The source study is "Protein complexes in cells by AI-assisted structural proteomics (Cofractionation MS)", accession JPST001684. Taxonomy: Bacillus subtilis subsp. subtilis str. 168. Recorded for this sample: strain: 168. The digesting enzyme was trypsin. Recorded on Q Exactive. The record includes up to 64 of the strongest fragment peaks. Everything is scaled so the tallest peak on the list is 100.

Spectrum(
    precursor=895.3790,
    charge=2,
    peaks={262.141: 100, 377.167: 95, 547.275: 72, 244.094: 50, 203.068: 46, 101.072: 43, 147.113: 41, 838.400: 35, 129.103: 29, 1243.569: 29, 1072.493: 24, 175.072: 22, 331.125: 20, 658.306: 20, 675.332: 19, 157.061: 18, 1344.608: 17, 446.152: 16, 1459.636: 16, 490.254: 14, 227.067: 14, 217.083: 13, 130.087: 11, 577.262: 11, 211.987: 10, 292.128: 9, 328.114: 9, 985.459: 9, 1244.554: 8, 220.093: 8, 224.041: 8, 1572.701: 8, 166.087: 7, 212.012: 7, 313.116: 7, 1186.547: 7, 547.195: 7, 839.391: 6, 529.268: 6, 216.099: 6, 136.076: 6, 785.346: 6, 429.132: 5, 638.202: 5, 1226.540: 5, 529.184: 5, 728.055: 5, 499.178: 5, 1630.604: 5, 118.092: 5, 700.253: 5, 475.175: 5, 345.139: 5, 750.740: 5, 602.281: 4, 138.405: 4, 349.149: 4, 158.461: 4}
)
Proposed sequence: SDQDTGNSFYQGLN[+0.9840]DK, probability 99%
Modifications: deamidation on N14; Error: -0.2 ppm; Protein: Oligopeptidase PepF (pepF, O31605); Protein positions: 148-163; Organism: Bacillus subtilis; Measured neutral mass: 1788.743 Da; Order not shown by the fragments: S1-D2
Peak annotations:
147.11,y1 +K
262.14,y2 +D
377.17,y3 +N[+0.9840]
490.25,y4 +L
547.28,y5 +G
675.33,y6 +Q
838.40,y7 +Y
985.46,y8 +F
1072.49,y9 +S
1186.55,y10 +N
1243.57,y11 +G
1344.61,y12 +T
1459.64,y13 +D
203.07,b2 +SD
331.13,b3 +Q
446.15,b4 +D
547.20,b5 +T
129.10,y1-H2O
130.09,y1-NH3
529.27,y5-H2O
658.31,y6-NH3
1226.54,y11-NH3
785.35,y14-H2O++
313.12,b3-H2O
429.13,b4-NH3
529.18,b5-H2O
700.25,b7-H2O
175.07,a2
216.10,internal DQ-CO
217.08,internal DT
244.09,internal DQ
292.13,internal YQ
345.14,internal QDT
349.15,internal NSF
101.07,imm Q
136.08,imm Y